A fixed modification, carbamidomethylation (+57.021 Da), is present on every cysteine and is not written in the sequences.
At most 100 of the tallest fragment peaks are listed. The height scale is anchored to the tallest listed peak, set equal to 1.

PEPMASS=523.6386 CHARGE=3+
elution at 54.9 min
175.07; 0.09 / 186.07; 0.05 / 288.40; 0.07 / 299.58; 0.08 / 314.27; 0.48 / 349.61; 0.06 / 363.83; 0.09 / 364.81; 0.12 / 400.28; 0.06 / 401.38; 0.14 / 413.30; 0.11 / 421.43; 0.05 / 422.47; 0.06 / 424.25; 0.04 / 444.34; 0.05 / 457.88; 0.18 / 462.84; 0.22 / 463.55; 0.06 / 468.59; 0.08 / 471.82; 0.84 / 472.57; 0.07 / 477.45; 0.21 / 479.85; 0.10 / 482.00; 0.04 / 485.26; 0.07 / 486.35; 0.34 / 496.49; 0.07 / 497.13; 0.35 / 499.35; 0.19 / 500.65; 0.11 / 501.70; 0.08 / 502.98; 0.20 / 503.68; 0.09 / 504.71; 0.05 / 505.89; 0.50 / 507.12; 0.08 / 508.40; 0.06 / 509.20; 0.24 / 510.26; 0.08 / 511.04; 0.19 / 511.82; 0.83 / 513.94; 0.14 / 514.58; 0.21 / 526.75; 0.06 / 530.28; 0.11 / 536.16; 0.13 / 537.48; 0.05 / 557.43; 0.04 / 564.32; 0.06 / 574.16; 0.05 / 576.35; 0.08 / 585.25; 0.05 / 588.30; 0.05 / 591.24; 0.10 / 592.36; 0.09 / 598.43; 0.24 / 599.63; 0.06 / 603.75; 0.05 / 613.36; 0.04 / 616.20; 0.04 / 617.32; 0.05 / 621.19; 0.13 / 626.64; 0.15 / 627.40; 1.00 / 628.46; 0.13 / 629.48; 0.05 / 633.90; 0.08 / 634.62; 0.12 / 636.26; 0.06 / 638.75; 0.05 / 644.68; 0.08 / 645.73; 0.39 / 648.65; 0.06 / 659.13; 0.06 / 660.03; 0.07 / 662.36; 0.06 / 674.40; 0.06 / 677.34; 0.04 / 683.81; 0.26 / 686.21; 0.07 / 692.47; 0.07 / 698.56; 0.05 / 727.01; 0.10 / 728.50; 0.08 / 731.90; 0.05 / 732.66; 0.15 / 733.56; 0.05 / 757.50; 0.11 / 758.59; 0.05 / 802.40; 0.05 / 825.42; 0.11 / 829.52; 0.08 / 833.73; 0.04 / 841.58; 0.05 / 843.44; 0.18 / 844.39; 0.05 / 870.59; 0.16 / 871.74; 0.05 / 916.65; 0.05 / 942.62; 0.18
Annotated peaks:
mz,ion
175.07,y1 +R
401.38,y3 +IL
530.28,y4 +E
627.40,y5 +P
314.27,y5++
728.50,y6 +T
364.81,y6++
843.44,y7 +D
486.35,y8++ +Q
536.16,y9++ +V
692.47,y12++ +ITV
186.07,b2 +GK
400.28,b4 +IT
499.35,b5 +V
598.43,b6 +V
363.83,b7++ +Q
841.58,b8 +D
942.62,b9 +T
471.82,b9++
477.45,y8-H2O++
462.84,b9-H2O++
599.63,b6 M+1
628.46,y5 M+1
844.39,y7 M+1
Peptide call: GKITVVQDTPEILR
Match confidence: almost certain
PTMs: none
Precursor error: +0.4 ppm
Explained intensity: 39%
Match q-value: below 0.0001
From protein: Nebulin (Neb, A0A571BF58)
Order taken from the database: G1-K2, I3-T4

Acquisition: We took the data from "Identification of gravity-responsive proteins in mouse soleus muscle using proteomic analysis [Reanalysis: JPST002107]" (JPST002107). The sample was obtained from Mus musculus. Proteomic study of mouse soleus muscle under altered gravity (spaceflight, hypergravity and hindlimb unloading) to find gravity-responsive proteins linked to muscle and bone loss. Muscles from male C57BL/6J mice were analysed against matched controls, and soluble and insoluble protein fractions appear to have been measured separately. The sample: strain: C57BL/6J; material: soleus muscle; treatment: hypergravity. Protease: trypsin. The spectra were recorded on LTQ Orbitrap Elite. Fragment m/z values are accurate only to about 0.5.